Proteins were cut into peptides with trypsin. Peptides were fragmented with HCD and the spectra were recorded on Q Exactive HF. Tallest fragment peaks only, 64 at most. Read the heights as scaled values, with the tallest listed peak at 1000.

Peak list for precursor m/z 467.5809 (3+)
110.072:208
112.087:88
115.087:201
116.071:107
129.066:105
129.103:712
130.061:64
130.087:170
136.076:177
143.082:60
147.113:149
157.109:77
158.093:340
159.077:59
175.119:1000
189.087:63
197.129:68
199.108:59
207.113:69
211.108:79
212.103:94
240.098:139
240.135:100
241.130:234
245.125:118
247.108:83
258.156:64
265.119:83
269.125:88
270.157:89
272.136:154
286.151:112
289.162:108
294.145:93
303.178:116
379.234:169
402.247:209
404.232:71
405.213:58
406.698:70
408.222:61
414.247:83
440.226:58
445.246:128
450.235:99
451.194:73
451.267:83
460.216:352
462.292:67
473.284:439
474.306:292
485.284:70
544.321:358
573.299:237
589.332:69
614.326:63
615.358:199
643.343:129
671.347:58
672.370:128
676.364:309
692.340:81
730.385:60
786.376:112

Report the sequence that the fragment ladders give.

Precursor neutral mass is 1399.721 Da (m/z 467.5809, charge state 3+).

y-ion ladder, read starting at the C-terminus, from H2O plus a proton (19.018):
y1 175.119: +156.101 = R
y2 289.162: +114.043 = N
y3 402.247: +113.085 = L/I
y4 473.284: +71.037 = A
y5 544.321: +71.037 = A
y6 615.358: +71.037 = A
y7 730.385: +115.027 = D
MH+ minus the last y ion: 670.34 = an unassigned stretch

b ladder, read from the N-terminal end, beginning with a proton (1.007):
b2 286.151: +285.144 = possibly E + R, or V + W (order not shown)
b3 414.247: +128.096 = K
b4 485.284: +71.037 = A
b5 614.326: +129.042 = E
b6 671.347: +57.021 = G
b7 786.376: +115.029 = D

From these steps alone: [285.144]KAEGDAAALNR. Read L as L or I.

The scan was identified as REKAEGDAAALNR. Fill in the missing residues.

RE weighs 285.144, for the gap of 285.144.
Peptide mass: 1399.717 Da (calculated).

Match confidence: 0.99
Fragment assignments:
m/z 175.119: y1
m/z 289.162: y2
m/z 402.247: y3
m/z 473.284: y4
m/z 544.321: y5
m/z 615.358: y6
m/z 730.385: y7
m/z 286.151: b2
m/z 414.247: b3
m/z 485.284: b4
m/z 614.326: b5
m/z 671.347: b6
m/z 786.376: b7
m/z 157.109: y1-18
m/z 158.093: y1-17
m/z 272.136: y2-17
m/z 269.125: b2-17
m/z 258.156: a2
m/z 112.087: Imm-R-17